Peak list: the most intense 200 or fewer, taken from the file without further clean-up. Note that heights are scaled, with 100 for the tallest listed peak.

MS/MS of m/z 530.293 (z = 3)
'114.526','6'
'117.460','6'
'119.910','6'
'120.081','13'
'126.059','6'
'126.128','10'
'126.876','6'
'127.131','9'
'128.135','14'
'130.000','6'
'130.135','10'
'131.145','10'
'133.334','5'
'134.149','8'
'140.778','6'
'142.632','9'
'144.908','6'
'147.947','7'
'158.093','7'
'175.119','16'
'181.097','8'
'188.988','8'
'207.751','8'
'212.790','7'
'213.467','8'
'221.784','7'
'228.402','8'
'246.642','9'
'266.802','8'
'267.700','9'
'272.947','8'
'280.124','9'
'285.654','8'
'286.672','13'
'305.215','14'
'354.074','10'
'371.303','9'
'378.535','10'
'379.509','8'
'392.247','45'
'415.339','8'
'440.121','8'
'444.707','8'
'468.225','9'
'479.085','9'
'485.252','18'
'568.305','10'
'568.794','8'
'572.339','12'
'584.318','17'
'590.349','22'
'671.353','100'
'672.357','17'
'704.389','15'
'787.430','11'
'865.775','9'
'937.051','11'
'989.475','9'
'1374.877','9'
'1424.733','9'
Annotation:
671.353 → y_5
392.247 → b_1
590.349 → b_3
485.252 → y_3
584.318 → y_4
672.357 → y_5 isotope
175.119 → y_1
704.389 → b_4
128.135 → reporter
305.215 → tag ion
120.081 → imm. F
572.339 → b_3-18
787.430 → b_5-18
126.128 → reporter
131.145 → reporter
130.135 → reporter
468.225 → y_3-17
127.131 → reporter
134.149 → reporter
158.093 → y_1-17
Leading candidate: [TMTpro]-SPTNTISVYFR
Probability: 99%
Mods: a TMTpro tag on the N-terminus; Molecular formula: C66[13C]7H114N16[15N]2O21; Calculated mass: 1587.8581 Da; Bonds covered: 7 of 10; Protein: Seizure 6-like protein (Sez6l, Q6P1D5)

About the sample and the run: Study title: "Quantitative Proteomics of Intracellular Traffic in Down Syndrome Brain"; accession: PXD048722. The sample was prepared from Mus musculus. The protein sample was treated with trypsin for digestion. Instrument = Orbitrap Fusion.